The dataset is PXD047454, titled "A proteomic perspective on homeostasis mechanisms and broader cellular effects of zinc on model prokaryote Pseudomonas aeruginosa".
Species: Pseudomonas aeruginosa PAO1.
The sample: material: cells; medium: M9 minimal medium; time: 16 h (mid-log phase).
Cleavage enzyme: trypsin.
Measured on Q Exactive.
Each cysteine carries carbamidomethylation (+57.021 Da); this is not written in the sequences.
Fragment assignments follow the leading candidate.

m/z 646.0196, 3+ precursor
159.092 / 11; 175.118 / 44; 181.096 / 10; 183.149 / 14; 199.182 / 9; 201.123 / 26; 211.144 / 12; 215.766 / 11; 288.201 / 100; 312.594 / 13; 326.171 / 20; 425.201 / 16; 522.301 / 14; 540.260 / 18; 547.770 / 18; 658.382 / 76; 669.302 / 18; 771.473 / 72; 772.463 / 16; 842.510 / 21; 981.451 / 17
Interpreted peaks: [(175.118, "y1"), (288.201, "y2"), (658.382, "y6"), (771.473, "y7"), (842.510, "y8"), (211.144, "b2"), (326.171, "b3"), (540.260, "b5"), (669.302, "b6"), (981.451, "b9"), (183.149, "a2")]
Candidate: PLDVDEPTNLAIAIADLR
Reliability: 99%
Calculated mass: 1935.0313 Da
Explained intensity: 74%
Backbone bonds with an ion: 10 of 17
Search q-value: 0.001
Protein match: Lipoyl synthase (lipA, Q9HX25)
Residues the ladder does not order: P1-L2, V4-D5, P7-N9, A13-D16